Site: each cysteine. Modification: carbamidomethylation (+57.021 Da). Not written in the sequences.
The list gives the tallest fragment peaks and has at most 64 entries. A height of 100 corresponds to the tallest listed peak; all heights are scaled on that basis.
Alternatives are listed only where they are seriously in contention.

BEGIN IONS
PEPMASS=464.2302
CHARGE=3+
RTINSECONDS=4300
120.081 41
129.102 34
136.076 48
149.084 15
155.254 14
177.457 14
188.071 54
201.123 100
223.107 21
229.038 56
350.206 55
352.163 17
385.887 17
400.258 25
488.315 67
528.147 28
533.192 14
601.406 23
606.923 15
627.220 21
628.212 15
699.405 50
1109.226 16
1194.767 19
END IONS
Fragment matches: y4 at 488.32, y5 +I at 601.41, b4 at 528.15, b5 +V at 627.22, internal HDV at 352.16, imm Y at 136.08
Assignment: DCHDVYISLIR [0.90]
Modified residues: only the fixed ones
Theoretical neutral mass: 1389.6711 Da
Explained intensity: 26%
Cleavages seen: 4 of 10
Order not shown by the fragments: D1-D4, S8-R11

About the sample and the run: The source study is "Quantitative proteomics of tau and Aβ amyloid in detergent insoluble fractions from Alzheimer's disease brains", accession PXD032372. The sample was sourced from Homo sapiens. Sample details: material: frontal cortex; clinical group: Alzheimer's disease. Enzymatic digestion was performed using trypsin. Fragmentation was carried out by HCD, with Orbitrap Eclipse as the instrument.